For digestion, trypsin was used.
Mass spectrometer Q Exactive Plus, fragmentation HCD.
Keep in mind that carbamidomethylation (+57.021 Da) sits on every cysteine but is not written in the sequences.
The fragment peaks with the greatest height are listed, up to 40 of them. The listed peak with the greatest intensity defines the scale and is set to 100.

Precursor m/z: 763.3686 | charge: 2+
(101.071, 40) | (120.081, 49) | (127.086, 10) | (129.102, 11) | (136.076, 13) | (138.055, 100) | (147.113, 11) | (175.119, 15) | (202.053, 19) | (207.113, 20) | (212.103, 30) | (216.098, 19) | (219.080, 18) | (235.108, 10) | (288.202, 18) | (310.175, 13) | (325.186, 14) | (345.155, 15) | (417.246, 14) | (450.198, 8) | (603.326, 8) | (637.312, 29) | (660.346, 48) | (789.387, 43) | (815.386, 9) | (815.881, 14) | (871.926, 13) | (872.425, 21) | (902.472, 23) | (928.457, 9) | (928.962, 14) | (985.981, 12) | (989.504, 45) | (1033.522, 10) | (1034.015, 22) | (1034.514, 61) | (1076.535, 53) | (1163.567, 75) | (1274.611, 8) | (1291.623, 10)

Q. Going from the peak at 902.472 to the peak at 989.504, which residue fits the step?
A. The residue mass of serine (S) is 87.032, which matches the gap of 87.032.

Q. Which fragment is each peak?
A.
* 175.12 = y1 +R
* 288.20 = y2 +L
* 417.25 = y3 +E
* 603.33 = y4 +W
* 660.35 = y5 +G
* 789.39 = y6 +E
* 902.47 = y7 +L
* 989.50 = y8 +S
* 1076.54 = y9 +S
* 1163.57 = y10 +S
* 1291.62 = y11 +Q
* 235.11 = b2 +FS
* 450.20 = b4 +QS
* 637.31 = y11-H2O++
* 345.16 = b3-H2O
* 207.11 = a2
* 216.10 = int(SQ)
* 101.07 = immonium Q
* 120.08 = immonium F

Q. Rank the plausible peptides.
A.
* FSQSSSLEGWELR (prob. 99%)

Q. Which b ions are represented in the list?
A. b2 and b4.

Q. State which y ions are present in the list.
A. y1, y2, y3, y4, y5, y6, y7, y8, y9, y10 and y11.

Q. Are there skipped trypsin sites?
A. No, none.

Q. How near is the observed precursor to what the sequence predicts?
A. The calculated value is m/z 763.3677, and the resulting error is +1.2 ppm.